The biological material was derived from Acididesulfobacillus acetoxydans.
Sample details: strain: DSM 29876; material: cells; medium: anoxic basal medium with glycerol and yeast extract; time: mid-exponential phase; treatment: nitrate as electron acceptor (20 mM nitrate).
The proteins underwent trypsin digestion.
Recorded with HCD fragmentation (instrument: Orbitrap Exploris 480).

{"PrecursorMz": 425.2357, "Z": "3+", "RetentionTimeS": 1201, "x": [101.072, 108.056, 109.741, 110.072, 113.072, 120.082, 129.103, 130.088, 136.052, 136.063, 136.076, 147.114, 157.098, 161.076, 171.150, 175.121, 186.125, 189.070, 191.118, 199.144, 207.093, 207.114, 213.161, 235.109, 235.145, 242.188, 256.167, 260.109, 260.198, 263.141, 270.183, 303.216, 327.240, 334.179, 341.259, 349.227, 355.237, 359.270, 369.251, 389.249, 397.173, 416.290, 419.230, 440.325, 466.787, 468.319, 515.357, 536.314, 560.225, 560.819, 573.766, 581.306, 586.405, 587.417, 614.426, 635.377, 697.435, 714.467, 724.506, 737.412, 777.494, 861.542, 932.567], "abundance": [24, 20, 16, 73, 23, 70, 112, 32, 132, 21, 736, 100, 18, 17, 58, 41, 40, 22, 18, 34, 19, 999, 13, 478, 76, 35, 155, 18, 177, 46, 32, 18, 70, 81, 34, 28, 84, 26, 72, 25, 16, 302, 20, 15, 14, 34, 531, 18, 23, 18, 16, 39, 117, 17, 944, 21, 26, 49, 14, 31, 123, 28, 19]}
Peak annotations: 175.121 = y1; 303.216 = y2; 586.405 = y5; 714.467 = y6; 861.542 = y7; 932.567 = y8; 466.787 = y8²⁺; 560.225 = b5; 697.435 = y6-NH3; 349.227 = y6-NH3²⁺; 419.230 = parent-H2O³⁺; 101.072 = imm Q; 110.072 = imm H; 120.082 = imm F
Top candidate: HGM(+15.99)AFQGLLKR
How sure: 90%
Mods: oxidation on M3
Calculated mass: 1272.6761 Da
Precursor error: +7.2 ppm
Species: Acididesulfobacillus acetoxydans
Precursor neutral mass: 1272.685 Da
Order not shown by the fragments: H1-M3, G7-L9
Probable second peptide in the scan: AYVVGVLK, charge 2, m/z 424.77; its peaks: 147.114 = y1; 235.109 = b2; 260.198 = y2; 334.179 = b3; 359.270 = y3; 416.290 = y4; 515.357 = y5; 614.426 = y6; 777.494 = y7